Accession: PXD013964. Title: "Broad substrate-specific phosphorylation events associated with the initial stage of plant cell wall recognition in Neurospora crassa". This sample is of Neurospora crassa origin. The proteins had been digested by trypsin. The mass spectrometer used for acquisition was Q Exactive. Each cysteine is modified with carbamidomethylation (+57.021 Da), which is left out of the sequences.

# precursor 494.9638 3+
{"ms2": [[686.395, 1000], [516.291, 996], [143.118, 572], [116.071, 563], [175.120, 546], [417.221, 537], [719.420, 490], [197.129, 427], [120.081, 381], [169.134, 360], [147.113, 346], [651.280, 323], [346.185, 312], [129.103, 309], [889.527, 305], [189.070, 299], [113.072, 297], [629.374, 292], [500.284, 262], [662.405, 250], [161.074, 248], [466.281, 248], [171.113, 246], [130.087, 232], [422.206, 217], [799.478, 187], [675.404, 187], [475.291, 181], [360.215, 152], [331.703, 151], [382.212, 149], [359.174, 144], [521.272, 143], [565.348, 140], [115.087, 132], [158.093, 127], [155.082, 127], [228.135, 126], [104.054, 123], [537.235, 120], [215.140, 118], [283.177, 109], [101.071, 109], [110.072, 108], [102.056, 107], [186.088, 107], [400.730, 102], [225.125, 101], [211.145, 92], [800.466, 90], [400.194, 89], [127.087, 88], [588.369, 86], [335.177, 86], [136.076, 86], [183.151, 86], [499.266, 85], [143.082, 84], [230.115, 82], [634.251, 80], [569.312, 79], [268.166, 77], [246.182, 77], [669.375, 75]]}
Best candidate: IPVANVGIGPVYKR
Conf.: firm, 99%
Formula: C69H115N19O17
Theoretical neutral mass: 1481.8718 Da
Precursor error: -1.5 ppm
Cleavages seen: 7 of 13
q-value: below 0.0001
Source protein: Eukaryotic translation initiation factor 5B (NCU05270, Q7S829)
Position in protein: 881-894
Protein's organism: Neurospora crassa
Measured neutral mass: 1481.870 Da
Ion assignments: y1+ +R = 175.120, y3+ +YK = 466.281, y4+ +V = 565.348, y4++ = 283.177, y5+ +P = 662.405, y5++ = 331.703, y6+ +G = 719.420, y6++ = 360.215, y8+ +GI = 889.527, b2+ +IP = 211.145, y1-NH3+ = 158.093, a2+ = 183.151, imm(Y) = 136.076